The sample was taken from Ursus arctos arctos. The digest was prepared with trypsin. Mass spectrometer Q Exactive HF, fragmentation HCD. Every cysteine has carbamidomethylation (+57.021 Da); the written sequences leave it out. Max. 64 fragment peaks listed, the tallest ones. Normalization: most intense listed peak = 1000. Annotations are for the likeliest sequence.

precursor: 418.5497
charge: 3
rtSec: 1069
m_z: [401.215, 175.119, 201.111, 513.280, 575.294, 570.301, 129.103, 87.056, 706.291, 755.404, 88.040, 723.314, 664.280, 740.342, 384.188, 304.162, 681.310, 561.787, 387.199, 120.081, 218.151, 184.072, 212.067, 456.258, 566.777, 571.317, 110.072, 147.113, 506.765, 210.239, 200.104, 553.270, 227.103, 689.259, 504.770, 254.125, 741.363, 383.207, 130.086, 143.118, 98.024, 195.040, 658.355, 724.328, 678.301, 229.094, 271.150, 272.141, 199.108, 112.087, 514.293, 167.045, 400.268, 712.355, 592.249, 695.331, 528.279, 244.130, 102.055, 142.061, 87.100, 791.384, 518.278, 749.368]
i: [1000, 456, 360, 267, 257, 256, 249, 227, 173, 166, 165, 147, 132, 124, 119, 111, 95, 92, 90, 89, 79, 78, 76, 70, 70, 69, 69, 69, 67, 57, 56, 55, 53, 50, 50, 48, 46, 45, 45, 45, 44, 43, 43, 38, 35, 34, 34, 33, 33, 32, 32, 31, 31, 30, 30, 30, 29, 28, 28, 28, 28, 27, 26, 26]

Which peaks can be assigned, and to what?
175.119 is y1, 304.162 is y2, 401.215 is y3, 201.111 is y3^2, 571.317 is y5, 658.355 is y6, 755.404 is y7, 456.258 is y8^2, 513.280 is y9^2, 570.301 is y10^2, 229.094 is b2, 740.342 is b7, 383.207 is y3-H2O, 384.188 is y3-NH3, 504.770 is y9-NH3^2, 561.787 is y10-NH3^2, 212.067 is b2-NH3, 723.314 is b7-NH3, 87.056 is a1, 199.108 is internal-PE-CO, 227.103 is internal-PE, 271.150 is internal-NR, 102.055 is imm E, 112.087 is imm R-NH3

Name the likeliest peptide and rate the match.
1) NNNRPSGIPER (99%)

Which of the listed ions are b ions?
b2 and b7.

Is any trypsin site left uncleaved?
Zero missed sites.

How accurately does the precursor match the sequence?
The computed m/z is 418.5497; the error is therefore 0.0 ppm.